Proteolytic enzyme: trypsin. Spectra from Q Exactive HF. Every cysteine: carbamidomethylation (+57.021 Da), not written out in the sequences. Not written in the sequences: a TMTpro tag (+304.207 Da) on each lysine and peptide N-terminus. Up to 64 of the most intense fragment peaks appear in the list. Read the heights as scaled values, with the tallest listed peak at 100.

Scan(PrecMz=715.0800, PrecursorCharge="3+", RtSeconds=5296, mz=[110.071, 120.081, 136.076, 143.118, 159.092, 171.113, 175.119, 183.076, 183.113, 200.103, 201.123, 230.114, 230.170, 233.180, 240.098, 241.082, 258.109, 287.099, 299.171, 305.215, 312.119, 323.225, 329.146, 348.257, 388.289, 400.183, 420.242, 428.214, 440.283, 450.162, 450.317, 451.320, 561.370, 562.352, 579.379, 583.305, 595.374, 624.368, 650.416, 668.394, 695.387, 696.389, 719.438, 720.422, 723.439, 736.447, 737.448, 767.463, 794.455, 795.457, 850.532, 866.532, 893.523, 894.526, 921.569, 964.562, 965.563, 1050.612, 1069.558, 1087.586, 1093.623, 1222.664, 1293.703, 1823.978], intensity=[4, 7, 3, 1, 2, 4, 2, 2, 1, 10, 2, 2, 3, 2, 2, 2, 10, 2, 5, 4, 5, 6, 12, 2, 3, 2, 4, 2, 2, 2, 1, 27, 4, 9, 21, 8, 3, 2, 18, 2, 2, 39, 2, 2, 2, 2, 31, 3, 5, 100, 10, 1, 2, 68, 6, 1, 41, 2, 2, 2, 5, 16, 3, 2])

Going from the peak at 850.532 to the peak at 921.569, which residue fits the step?
The residue matching the gap of 71.037 is alanine (A), residue mass 71.037.

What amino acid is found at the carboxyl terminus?
The residue is lysine (K).

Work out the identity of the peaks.
451.320 -> y1 +K, 579.379 -> y2 +Q, 650.416 -> y3 +A, 737.448 -> y4 +S, 850.532 -> y5 +L, 921.569 -> y6 +A, 1050.612 -> y7 +E, 420.242 -> b1 +D, 583.305 -> b2 +Y, 696.389 -> b3 +L, 795.457 -> b4 +V, 894.526 -> b5 +V, 965.563 -> b6 +A, 1093.623 -> b7 +Q, 1222.664 -> b8 +E, 1293.703 -> b9 +A, 561.370 -> y2-H2O, 562.352 -> y2-NH3, 719.438 -> y4-H2O, 720.422 -> y4-NH3, 668.394 -> a3, 767.463 -> a4, 866.532 -> a5, 143.118 -> int VA-CO, 171.113 -> int VA, 183.113 -> int LS-H2O, 200.103 -> int AQ, 201.123 -> int LS, 230.114 -> int QE-CO, 240.098 -> int QE-H2O, 258.109 -> int QE, 299.171 -> int VAQ, 329.146 -> int AQE, 400.183 -> int AQEA, 428.214 -> int VAQE, 136.076 -> Imm-Y, 305.215 -> tag ion

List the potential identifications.
- DYLVVAQEALSAQK: very strong, 99%

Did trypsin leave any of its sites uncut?
Missed sites: 0.

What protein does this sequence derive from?
WW and C2 domain containing 1 (Wwc1, A0ABK0L144), residues 98 to 111.

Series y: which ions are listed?
y1, y2, y3, y4, y5, y6 and y7.

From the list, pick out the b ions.
b1, b2, b3, b4, b5, b6, b7, b8 and b9.